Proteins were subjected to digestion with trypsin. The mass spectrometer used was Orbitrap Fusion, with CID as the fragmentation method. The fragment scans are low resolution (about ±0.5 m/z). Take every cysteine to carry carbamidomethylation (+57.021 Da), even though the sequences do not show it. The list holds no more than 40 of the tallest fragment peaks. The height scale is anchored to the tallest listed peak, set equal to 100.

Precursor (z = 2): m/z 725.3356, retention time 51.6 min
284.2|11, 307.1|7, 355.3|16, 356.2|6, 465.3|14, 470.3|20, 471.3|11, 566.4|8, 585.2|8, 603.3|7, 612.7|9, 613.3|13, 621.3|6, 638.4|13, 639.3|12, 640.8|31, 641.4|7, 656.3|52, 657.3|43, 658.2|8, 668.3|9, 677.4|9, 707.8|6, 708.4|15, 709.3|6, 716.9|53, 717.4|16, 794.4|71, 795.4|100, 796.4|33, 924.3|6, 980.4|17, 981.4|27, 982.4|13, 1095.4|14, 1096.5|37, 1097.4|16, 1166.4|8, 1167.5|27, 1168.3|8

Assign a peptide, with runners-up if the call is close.
VALADGEPMTGTCK [99%]

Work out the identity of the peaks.
y2 (307.1); y4 (465.3); y5 (566.4); y7 (794.4); y9 (980.4); y10 (1095.4); y11 (1166.4); b3 (284.2); b4 (355.3); b5 (470.3); b7 (656.3); b7-H2O (638.4)